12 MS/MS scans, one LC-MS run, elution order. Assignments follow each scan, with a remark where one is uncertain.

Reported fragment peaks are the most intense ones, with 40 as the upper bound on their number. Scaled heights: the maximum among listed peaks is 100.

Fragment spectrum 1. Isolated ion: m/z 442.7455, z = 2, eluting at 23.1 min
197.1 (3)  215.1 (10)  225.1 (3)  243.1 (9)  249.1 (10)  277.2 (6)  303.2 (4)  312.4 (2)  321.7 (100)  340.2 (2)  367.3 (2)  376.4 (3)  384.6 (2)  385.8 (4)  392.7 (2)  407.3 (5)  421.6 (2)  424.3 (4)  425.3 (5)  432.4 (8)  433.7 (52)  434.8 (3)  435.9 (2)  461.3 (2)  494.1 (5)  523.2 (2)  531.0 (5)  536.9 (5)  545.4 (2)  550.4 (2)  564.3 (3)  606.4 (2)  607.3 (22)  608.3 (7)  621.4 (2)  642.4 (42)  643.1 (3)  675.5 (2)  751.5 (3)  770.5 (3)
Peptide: EIPIEQR, 70%
Observed mass: 883.476 Da
Ion assignments:
| m/z | ion |
|---|---|
| 215.1 | a2 |
| 225.1 | b2-18 |
| 243.1 | b2 |
| 303.2 | y2 |
| 321.7 | y5^2 |
| 425.3 | a4 |
| 432.4 | y3 |
| 433.7 | parent-18^2 |
| 564.3 | b5-18 |
| 642.4 | y5 |

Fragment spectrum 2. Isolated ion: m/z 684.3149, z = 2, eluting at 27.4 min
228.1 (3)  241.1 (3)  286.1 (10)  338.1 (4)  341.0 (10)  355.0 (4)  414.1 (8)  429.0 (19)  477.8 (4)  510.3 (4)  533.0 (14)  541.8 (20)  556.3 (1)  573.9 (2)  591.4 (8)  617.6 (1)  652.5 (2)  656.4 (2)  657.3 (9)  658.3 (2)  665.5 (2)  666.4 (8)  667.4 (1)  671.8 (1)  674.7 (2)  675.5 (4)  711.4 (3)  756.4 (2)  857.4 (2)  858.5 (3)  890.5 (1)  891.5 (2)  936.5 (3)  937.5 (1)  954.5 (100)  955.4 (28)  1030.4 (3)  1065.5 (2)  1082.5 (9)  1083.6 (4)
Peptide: no reliable match
Observed mass: 1366.615 Da

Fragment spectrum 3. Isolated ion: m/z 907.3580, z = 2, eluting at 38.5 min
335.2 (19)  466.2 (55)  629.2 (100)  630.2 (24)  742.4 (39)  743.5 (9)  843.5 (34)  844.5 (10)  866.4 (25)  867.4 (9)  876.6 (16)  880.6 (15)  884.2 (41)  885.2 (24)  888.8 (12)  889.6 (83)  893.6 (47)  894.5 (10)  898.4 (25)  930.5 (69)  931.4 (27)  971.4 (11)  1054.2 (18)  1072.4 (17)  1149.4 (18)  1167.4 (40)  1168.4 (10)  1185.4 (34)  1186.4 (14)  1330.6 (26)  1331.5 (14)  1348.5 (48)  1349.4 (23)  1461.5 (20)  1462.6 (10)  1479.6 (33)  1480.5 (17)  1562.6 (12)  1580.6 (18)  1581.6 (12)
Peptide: no peptide assigned
Observed mass: 1812.701 Da

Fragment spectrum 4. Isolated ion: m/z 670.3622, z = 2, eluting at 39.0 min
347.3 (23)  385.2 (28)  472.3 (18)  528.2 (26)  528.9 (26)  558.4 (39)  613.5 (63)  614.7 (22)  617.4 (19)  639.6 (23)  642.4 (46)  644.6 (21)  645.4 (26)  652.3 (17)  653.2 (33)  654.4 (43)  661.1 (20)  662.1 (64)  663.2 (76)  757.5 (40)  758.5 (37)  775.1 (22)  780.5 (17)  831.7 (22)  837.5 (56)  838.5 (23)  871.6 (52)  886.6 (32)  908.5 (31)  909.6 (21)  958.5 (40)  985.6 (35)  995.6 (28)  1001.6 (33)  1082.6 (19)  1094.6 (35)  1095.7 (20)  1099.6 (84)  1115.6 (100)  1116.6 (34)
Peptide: none found
Observed mass: 1338.710 Da

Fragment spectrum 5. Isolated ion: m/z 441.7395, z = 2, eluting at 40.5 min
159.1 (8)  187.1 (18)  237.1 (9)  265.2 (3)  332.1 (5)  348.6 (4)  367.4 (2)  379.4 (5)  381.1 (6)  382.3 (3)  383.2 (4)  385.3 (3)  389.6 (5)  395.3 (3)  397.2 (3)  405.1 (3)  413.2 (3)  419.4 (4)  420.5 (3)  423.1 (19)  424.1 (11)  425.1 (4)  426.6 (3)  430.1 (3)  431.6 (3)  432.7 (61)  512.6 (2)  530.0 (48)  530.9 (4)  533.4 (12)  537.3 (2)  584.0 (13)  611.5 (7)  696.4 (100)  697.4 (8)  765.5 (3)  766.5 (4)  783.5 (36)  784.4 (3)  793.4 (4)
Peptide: VSYSWLK, 50%
Observed mass: 881.464 Da
Ion assignments:
| m/z | ion |
|---|---|
| 187.1 | b2 |
| 332.1 | b3-18 |
| 419.4 | b4-18 |
| 432.7 | parent-18^2 |
| 533.4 | y4 |
| 696.4 | y5 |
| 697.4 | y5 iso1 |
| 765.5 | y6-18 |
| 783.5 | y6 |
| 784.4 | y6 iso1 |

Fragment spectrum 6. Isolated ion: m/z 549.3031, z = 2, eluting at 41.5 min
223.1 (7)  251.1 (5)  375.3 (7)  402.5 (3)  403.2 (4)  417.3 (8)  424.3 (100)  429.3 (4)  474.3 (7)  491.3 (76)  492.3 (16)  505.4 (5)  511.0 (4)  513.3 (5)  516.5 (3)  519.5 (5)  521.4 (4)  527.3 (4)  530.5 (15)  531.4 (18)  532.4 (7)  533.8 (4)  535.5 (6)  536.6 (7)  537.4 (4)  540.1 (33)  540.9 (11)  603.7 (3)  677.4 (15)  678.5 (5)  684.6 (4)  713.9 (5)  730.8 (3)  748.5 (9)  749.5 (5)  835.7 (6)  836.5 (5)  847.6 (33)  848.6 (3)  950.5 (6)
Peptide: SYPYIVVTR, 65%
Observed mass: 1096.592 Da
Ion assignments:
| m/z | ion |
|---|---|
| 223.1 | a2 |
| 251.1 | b2 |
| 375.3 | y3 |
| 424.3 | y7^2 |
| 474.3 | y4 |
| 540.1 | parent-18^2 |
| 847.6 | y7 |
| 848.6 | y7 iso1 |

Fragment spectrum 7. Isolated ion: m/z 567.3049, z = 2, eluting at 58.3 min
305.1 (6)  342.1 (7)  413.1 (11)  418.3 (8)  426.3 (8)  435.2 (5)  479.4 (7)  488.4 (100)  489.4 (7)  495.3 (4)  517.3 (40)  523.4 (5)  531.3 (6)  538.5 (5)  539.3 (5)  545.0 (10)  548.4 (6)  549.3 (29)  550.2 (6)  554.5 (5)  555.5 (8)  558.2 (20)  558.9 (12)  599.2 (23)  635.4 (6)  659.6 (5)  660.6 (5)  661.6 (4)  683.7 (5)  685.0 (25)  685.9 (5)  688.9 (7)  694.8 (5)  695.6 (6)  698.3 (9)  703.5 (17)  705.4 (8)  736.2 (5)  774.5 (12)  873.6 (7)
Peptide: EMVAWVLSAK, 99%
Molecular formula: C52H84N12O14S; Theoretical neutral mass: 1132.5951 Da; Backbone bonds with an ion: 6 of 9; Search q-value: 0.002; Observed mass: 1132.595 Da
Ion assignments:
| m/z | ion |
|---|---|
| 305.1 | y3 |
| 342.1 | b3-18 |
| 413.1 | b4-18 |
| 418.3 | y4 |
| 517.3 | y5 |
| 558.2 | parent-18^2 |
| 599.2 | b5-18 |
| 698.3 | b6-18 |
| 703.5 | y6 |
| 774.5 | y7 |
| 873.6 | y8 |

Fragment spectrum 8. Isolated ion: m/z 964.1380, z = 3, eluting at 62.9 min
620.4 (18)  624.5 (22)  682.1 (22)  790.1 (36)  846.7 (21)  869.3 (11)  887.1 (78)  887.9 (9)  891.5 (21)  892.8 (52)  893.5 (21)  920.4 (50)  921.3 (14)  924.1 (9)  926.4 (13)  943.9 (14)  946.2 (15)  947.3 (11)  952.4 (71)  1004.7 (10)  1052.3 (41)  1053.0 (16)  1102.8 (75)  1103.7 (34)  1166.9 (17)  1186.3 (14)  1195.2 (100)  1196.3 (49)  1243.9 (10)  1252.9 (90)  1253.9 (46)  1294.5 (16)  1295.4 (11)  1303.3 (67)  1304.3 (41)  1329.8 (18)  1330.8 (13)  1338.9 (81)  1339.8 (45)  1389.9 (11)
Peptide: unassigned
Observed mass: 2889.392 Da

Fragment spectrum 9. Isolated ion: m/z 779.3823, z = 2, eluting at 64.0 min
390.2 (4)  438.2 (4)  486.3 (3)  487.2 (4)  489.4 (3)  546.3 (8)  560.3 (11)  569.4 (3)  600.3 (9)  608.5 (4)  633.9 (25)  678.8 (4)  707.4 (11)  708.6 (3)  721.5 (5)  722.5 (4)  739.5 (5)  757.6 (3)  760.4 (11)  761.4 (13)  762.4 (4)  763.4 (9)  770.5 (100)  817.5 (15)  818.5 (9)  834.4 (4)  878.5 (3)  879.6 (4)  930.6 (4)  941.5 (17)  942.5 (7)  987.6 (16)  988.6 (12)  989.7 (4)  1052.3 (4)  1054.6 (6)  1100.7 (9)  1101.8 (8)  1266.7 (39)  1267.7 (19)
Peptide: QYPDLYAFGLGGEK, 90%
Molecular formula: C73H104N16O22; Theoretical neutral mass: 1556.7511 Da; Backbone bonds with an ion: 6 of 13; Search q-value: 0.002; Observed mass: 1556.750 Da
Ion assignments:
| m/z | ion |
|---|---|
| 390.2 | y4 |
| 487.2 | b4-17 |
| 560.3 | y6 |
| 600.3 | b5-17 |
| 633.9 | y12^2 |
| 707.4 | y7 |
| 708.6 | y7 iso1 |
| 760.4 | y8-18 |
| 761.4 | y8-17 |
| 763.4 | b6-17 |
| 770.5 | parent-18^2 |
| 834.4 | b7-17 |
| 941.5 | y9 |
| 942.5 | y9 iso1 |
| 1054.6 | y10 |
| 1266.7 | y12 |
| 1267.7 | y12 iso1 |

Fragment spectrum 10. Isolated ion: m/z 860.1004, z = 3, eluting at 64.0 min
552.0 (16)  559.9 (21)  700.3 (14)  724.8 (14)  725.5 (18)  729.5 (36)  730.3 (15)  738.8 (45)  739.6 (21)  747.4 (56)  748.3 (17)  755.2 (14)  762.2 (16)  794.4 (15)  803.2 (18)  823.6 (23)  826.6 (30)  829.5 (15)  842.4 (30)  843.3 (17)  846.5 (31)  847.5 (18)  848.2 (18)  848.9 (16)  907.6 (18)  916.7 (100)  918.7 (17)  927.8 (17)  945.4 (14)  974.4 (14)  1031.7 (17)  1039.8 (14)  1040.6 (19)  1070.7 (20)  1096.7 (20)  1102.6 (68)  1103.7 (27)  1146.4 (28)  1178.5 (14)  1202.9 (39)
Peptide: VGIVLDQTPFYGEAGGQVGDTGEIR, 90%
Molecular formula: C113H176N30O39; Theoretical neutral mass: 2577.2711 Da; Backbone bonds with an ion: 9 of 24; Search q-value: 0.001; Observed mass: 2577.279 Da
Ion assignments:
| m/z | ion |
|---|---|
| 725.5 | b7 |
| 729.5 | y7-18 |
| 730.3 | y7-18 iso1 |
| 747.4 | y7 |
| 748.3 | y7 iso1 |
| 755.2 | y15^2 |
| 803.2 | b16^2 |
| 826.6 | b8 |
| 829.5 | y8-17 |
| 846.5 | y8 |
| 847.5 | y8 iso1 |
| 907.6 | b18-18^2 |
| 916.7 | b18^2 |
| 918.7 | y18-18^2 |
| 927.8 | y18^2 |
| 945.4 | b19^2 |
| 1031.7 | y10 |
| 1070.7 | b10 |
| 1096.7 | y21-18^2 |
| 1146.4 | b23^2 or y22-18^2 |
| 1202.9 | b24^2 |

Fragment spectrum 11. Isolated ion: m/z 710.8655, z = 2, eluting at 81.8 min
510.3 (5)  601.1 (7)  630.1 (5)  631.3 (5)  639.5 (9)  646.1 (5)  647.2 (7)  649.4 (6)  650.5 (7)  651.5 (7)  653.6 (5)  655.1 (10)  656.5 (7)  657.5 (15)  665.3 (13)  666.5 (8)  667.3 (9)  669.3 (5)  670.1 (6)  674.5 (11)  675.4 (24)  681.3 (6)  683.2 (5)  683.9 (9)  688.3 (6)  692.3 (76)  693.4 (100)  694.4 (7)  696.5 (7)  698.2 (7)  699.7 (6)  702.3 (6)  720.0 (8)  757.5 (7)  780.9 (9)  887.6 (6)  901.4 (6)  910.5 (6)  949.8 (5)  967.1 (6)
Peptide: unknown
Observed mass: 1419.716 Da

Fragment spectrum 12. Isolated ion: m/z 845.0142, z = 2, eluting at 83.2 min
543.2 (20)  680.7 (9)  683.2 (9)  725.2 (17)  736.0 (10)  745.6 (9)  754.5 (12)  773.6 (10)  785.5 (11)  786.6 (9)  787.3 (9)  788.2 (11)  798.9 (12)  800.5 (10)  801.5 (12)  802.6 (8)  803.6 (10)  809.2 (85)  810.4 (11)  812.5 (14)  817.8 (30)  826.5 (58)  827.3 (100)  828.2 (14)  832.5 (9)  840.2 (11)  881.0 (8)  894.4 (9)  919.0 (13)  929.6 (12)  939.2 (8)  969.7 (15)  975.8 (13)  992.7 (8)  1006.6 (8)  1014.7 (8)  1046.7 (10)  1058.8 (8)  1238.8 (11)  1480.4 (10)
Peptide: unidentified
Observed mass: 1688.014 Da

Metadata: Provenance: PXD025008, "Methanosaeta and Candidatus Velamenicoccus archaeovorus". Sample details: run type: fraction series; organism: Methanosaeta and Candidatus Velamenicoccus archaeovorus (enrichment culture); material: cells; medium: methanogenic medium with limonene as carbon source; extract: 10 000 S pellet (10kS cells); fraction: gel slice 01. The protease here was trypsin. The peptide ions were fragmented by CID; the mass spectrometer was LTQ Orbitrap Velos. Fragment masses are of low resolution, good to about 0.5 m/z.